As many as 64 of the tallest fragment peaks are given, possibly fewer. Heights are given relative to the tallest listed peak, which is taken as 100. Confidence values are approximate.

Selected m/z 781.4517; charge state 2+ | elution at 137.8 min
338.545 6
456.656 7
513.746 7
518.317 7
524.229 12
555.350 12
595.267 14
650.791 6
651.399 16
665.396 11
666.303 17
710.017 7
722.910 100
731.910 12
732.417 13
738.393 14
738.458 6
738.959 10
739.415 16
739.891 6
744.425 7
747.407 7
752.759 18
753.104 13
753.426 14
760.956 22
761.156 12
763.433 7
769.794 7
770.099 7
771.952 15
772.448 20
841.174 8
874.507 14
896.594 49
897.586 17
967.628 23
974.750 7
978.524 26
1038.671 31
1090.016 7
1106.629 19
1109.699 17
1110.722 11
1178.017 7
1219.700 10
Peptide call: SLAALKKALAAAGYDV
Estimated confidence: 0.99
Not ruled out: -
Mods: none
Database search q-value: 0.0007
Observed mass: 1560.889 Da
Order not fixed by the main ion series: S1-A4, K7-L9, G13-Y14
Peak annotations: y5 at 524.229, y6 at 595.267, y7 at 666.303, y10 at 978.524, y11 at 1106.629, y12 at 1219.700, b9 at 896.594, b10 at 967.628, b11 at 1038.671, b12 at 1109.699, b12^2+ at 555.350, b14^2+ at 665.396, b15^2+ at 722.910, p-18^2+ at 772.448

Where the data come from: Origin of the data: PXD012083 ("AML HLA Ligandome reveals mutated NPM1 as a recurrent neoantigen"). Sample source (organism): Homo sapiens. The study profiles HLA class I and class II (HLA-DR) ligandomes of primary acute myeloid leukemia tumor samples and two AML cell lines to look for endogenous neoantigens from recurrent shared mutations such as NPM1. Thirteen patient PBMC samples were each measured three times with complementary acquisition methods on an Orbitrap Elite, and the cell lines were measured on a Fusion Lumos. Conditions of this sample: material: peripheral blood mononuclear cells; clinical group: acute myeloid leukemia; extract: HLA-bound peptides (immunoprecipitation). Digestion: none; peptides measured without protease treatment. MS2 fragmentation method: CID.